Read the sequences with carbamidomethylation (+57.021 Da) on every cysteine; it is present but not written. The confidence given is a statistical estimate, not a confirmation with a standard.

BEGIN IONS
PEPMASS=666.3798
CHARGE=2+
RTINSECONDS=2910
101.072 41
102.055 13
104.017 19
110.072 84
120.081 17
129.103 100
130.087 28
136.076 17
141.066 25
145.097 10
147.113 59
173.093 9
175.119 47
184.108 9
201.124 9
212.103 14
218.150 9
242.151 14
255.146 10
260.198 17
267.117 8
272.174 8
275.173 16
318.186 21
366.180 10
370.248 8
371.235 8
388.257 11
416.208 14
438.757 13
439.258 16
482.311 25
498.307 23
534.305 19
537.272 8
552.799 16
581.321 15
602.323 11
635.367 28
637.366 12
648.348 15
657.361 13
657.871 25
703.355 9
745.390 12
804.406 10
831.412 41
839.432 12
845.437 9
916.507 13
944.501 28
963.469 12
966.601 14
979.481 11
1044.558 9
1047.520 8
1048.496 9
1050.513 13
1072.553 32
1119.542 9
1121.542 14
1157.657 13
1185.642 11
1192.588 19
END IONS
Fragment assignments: 101.072 = imm. Q | 129.103 = y1-18 | 130.087 = y1-17 | 136.076 = imm. Y | 147.113 = y1 | 260.198 = y2 | 370.248 = y3-18 | 371.235 = y3-17 | 388.257 = y3 | 416.208 = b7^2 | 657.871 = prec-17^2 | 703.355 = b6 | 831.412 = b7 | 916.507 = a8 | 944.501 = b8 | 1044.558 = a9 | 1072.553 = b9 | 1185.642 = b10
Rank 1: RPYTNAQIQIK
Confidence: high, 99%
Chemical formula: C59H98N18O17
Calculated monoisotopic mass: 1330.7357 Da
Matched intensity: 39%
Bond coverage: 5 of 10
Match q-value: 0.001
From protein: Cell division cycle 7-related protein kinase (CDC7, O00311)
Location: 258-268
Organism: Homo sapiens
Precursor neutral mass: 1330.745 Da
Residues whose order the peaks leave open: R1-A6

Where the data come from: Sample from Homo sapiens. Recorded for this sample: material: anti-Flag immunoprecipitate from whole-cell lysate; extract: Flag affinity pull-down, SDS-PAGE gel bands. Peptides were generated by digestion with trypsin. Data were collected with HCD fragmentation on Q Exactive HF.